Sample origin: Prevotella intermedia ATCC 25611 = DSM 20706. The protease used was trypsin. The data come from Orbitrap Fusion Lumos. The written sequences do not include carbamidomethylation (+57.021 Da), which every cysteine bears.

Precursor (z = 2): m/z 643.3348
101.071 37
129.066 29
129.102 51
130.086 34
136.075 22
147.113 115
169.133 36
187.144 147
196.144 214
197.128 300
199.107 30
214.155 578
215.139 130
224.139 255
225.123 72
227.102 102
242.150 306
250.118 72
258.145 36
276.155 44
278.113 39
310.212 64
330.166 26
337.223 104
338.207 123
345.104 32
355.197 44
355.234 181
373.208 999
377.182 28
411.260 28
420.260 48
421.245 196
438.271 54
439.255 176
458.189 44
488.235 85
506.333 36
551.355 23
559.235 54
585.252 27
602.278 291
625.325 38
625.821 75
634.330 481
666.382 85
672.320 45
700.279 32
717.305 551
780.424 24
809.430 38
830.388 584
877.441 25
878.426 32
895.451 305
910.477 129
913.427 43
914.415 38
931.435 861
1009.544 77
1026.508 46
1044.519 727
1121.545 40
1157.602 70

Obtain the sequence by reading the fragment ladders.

Converting the precursor at m/z 643.3348 (2+) to neutral mass gives 1284.655 Da.

With water plus a proton (19.018) as the starting point, the y ladder from the C-terminus reads:
y1 147.113: +128.095 = K
y2 276.155: +129.042 = E
y3 373.208: +97.053 = P
y4 488.235: +115.027 = D
y5 602.278: +114.043 = N
y6 717.305: +115.027 = D
y7 830.388: +113.083 = L/I
y8 931.435: +101.047 = T
y9 1044.519: +113.084 = L/I
y10 1157.602: +113.083 = L/I
Interval from the last y ion to the full peptide (MH+): 128.06 = Q

b-ion ladder, read starting at the N-terminus, from a single proton (1.007):
b2 242.150: +241.143 = a gap that may be L/I + Q (this step gives no order)
b3 355.234: +113.084 = L/I

Assigned peptide QLLTLDNDPEK, theoretical mass 1284.656 Da. Caveat: nothing in these steps tells L from I.

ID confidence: confident, 99%
Assignments:
101.07: a1
129.10: y1-H2O
130.09: y1-NH3
147.11: y1
187.14: int LT-CO
197.13: int LT-H2O
199.11: int PE-CO
214.16: a2
215.14: int LT
224.14: b2-H2O
225.12: b2-NH3
227.10: int PE
242.15: b2
258.15: y2-H2O
276.16: y2
330.17: int TLD
337.22: b3-H2O
338.21: b3-NH3
345.10: int DND
355.20: y3-H2O
355.23: b3
373.21: y3
438.27: b4-H2O
439.26: b4-NH3
458.19: int LDND
488.24: y4
551.36: b5-H2O
585.25: y5-NH3
602.28: y5
634.33: precursor-H2O 2+
666.38: b6-H2O
700.28: y6-NH3
717.31: y6
780.42: b7-H2O
830.39: y7
895.45: b8-H2O
913.43: y8-H2O
914.42: y8-NH3
931.44: y8
1026.51: y9-H2O
1044.52: y9
1121.55: b10-H2O
1157.60: y10